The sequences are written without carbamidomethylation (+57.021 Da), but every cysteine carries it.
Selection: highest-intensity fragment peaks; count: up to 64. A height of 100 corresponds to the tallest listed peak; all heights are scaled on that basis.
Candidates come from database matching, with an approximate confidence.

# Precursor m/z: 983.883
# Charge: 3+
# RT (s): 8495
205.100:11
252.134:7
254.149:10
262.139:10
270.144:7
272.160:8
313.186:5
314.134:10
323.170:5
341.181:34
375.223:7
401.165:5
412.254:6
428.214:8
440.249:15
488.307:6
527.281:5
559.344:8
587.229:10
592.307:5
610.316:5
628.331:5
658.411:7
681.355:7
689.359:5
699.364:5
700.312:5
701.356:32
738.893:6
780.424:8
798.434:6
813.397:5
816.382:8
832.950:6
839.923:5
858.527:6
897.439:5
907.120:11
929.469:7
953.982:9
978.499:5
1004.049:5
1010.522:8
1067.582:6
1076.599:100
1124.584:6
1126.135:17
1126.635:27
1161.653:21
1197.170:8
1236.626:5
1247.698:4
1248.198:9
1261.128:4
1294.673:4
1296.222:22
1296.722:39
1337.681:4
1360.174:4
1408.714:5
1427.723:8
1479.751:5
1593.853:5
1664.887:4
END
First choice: GLTSPTAAVPSSPVDRGQVSAITVVALLDK
Assignment confidence: 90%
Modifications: none; Matched intensity: 61%; Bonds covered: 13 of 29; Source protein: Caveolae associated protein 2a (CAVIN2, A0A671W2Q9); Taxon: Sparus aurata; Measured neutral mass: 2948.627 Da
What each peak is:
252.134 internal PTA-H2O
254.149 b3-H2O
262.139 y2
270.144 internal PTA
272.160 b3
341.181 b4-H2O
375.223 y3
440.249 internal PTAAV
488.307 y4
559.344 y5
610.316 b7-H2O
628.331 b7
658.411 y6
681.355 b8-H2O
699.364 b8
780.424 b9-H2O
798.434 b9
858.527 y8
1076.599 y21++
1126.135 y22++
1126.635 y22++ 13C
1161.653 y23++
1197.170 y24++
1247.698 y25++
1248.198 y25++ 13C
1296.222 y26++
1296.722 y26++ 13C
Probable second peptide in the scan: TMPTDSADLLLDAQAATGHIIDPTNNQK (3+, m/z 984.48): y6 701.356, y7 816.382, y8 929.469, y11 1236.626, y12 1337.681, y13 1408.714, y14 1479.751

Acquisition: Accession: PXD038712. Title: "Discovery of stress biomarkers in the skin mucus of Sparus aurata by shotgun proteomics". The sample was prepared from Sparus aurata. Experimental condition: material: skin mucus; treatment: hypoxia. Digestion: trypsin. The experiment used Q Exactive as its mass spectrometer.